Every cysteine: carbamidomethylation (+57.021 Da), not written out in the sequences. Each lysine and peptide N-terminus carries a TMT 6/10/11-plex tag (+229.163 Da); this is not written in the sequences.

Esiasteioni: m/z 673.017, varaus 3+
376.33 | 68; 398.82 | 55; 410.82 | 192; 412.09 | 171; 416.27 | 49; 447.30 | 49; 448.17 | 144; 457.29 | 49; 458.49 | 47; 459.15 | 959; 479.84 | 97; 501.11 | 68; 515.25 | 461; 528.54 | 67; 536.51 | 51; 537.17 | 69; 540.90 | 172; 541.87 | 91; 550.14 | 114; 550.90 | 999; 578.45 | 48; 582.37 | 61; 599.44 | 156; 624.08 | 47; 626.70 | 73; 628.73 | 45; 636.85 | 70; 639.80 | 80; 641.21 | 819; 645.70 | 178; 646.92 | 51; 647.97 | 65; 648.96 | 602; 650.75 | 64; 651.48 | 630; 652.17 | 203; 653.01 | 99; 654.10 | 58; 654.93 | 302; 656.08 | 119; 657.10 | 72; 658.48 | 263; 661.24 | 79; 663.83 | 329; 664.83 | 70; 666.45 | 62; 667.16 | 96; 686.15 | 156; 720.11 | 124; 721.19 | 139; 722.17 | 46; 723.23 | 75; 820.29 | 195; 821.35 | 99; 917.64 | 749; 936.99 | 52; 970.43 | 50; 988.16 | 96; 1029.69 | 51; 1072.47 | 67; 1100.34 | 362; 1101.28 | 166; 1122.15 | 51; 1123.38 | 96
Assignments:
652.17: y6
723.23: y7 +A
820.29: y8 +P
410.82: y8(2+)
459.15: y9(2+) +P
988.16: y10 +A
501.11: b2 +RN[Deamidated]
479.84: b7(2+)
515.25: b8(2+) +A
1100.34: b9 +A
550.90: b9(2+)
599.44: b10(2+) +P
647.97: b11(2+) +P
686.15: b4-NH3
667.16: prec-H2O(3+)
653.01: y6+i
821.35: y8+i
1101.28: b9+i
Assignment: RN[Deamidated]TTPTGAAPPAGMTSTR (confidence 80%); else anything else (confidence 20%)

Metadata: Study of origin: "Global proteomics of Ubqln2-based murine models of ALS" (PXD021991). Species in the dataset: Homo sapiens and Mus musculus. Conditions of this sample: material: hippocampus; tmt channels: Ubqln2 knockout and wild type littermates mixed; method: TMT10-plex SPS-MS3, Orbitrap Fusion; fraction: 8. Digestion was done with trypsin. The fragmentation method was CID. MS2 resolution: low (0.5 m/z tolerance).